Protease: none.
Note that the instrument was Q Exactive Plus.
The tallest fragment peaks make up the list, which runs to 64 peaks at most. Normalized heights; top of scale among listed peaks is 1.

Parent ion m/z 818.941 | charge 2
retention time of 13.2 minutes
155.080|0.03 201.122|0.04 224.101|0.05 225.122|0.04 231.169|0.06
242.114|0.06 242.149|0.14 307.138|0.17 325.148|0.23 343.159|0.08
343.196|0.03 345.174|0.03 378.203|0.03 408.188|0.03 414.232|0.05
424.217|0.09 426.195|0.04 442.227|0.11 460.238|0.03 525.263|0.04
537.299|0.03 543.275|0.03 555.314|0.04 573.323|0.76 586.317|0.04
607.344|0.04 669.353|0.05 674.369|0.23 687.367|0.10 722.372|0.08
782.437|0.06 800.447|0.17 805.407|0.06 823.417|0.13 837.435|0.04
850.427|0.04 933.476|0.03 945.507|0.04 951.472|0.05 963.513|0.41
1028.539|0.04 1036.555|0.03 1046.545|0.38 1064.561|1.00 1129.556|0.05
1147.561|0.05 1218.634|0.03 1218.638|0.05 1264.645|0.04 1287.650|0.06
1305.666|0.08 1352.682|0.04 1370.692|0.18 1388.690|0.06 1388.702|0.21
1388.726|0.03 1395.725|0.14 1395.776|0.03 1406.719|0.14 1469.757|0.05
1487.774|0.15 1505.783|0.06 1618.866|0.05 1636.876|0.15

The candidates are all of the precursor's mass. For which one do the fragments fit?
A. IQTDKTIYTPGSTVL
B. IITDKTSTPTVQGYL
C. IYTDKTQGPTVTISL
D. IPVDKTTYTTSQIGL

(A)
Counting the matched b and y ions gives 16 for A, 1 for B, 5 for C and 1 for D.

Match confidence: 99%
Fragment matches:
1064.561	b9
573.323	y6
963.513	b8
1046.545	b9-H2O
674.369	y7
1388.702	b13-H2O
800.447	b7
1636.876	p
1487.774	b14-H2O
1395.725	y13
1406.719	b13
242.149	b2
442.227	internal PGSTV
687.367	b6
343.159	internal TPGS
1305.666	b12
782.437	b7-H2O
1287.650	b12-H2O
231.169	y2
1505.783	b14
242.114	internal PGS
1218.638	b11
224.101	internal PGS-H2O
669.353	b6-H2O
555.314	y6-H2O
837.435	y8
225.122	b2-NH3
586.317	b5
945.507	b8-H2O
201.122	internal TV
343.196	b3
155.080	internal PG
378.203	internal TIY
345.174	internal TDK